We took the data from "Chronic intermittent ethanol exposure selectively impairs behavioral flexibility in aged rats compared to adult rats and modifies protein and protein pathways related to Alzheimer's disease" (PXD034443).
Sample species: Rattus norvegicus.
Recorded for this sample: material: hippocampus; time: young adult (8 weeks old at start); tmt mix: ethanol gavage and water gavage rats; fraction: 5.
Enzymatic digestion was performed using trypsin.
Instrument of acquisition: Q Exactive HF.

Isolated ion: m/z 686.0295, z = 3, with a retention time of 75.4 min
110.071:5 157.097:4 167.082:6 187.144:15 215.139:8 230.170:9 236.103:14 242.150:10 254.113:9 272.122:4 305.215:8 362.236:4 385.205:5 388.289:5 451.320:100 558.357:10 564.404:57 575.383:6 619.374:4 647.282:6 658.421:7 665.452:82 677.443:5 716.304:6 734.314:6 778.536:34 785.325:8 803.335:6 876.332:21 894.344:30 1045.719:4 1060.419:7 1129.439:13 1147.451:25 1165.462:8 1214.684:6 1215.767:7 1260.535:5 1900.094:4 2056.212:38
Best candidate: LQGSC[Carbamidomethyl]TSC[Carbamidomethyl]PSSIITLK[TMTpro] - 0.99
Modified residues: carbamidomethylation on C5, carbamidomethylation on C8 and a TMTpro tag on K16 | Elemental formula: C80[13C]7H151N21[15N]2O29S2 | Calculated mass: 2055.0665 Da | Mass error: +0.1 ppm | Intensity explained: 72% | Measured neutral mass: 2055.067 Da | Order taken from the database: L1-Q2, G3-T6, P9-S11
Fragment ions: IT-CO internal (187.144), IT internal (215.139), b2 (242.150), PSS-H2O internal (254.113), PSS internal (272.122), intact tag (305.215), y1 (451.320), y2 (564.404), b6 (647.282), y3 (665.452), b7-H2O (716.304), b7 (734.314), y4 (778.536), b8-H2O (876.332), b8 (894.344), b10-H2O (1060.419), b11-H2O (1147.451), b11 (1165.462), b12-H2O (1260.535)